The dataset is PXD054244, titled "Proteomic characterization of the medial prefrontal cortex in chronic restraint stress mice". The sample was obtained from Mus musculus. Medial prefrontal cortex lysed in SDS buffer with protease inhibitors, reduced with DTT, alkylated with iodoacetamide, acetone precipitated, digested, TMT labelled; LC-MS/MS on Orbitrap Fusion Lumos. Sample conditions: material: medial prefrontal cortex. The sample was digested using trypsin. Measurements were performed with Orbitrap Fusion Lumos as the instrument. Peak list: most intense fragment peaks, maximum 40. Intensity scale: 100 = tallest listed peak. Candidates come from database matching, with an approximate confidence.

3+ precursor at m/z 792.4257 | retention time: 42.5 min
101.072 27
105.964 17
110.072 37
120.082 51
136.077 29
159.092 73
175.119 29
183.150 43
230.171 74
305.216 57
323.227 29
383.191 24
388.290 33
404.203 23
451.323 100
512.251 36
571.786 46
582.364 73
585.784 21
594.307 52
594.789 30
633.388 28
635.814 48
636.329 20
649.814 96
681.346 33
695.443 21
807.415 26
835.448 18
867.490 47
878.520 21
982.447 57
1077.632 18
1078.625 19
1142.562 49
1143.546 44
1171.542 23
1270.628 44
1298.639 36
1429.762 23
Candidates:
1) [TMTpro]-RAC[Carbamidomethyl]DESFQPLGDIMK[TMTpro] [highly likely]
Modifications: a TMTpro tag on the N-terminus, carbamidomethylation on C3 and a TMTpro tag on K15
Chemical formula: C90[13C]14H169N23[15N]4O31S2
Calculated monoisotopic mass: 2374.2270 Da
Backbone bonds with an ion: 8 of 14
Organism: Mus musculus
Neutral mass: 2374.255 Da
Order not shown by the fragments: R1-D4, E5-S6, P9-L10, G11-D12
Peak annotations:
- Q immonium, 101.072
- F immonium, 120.082
- whole tag, 305.216
- y1, 451.323
- b6^2, 512.251
- y2, 582.364
- b7^2, 585.784
- b8^2, 649.814
- y3, 695.443
- b4, 807.415
- y5, 867.490
- y7, 1077.632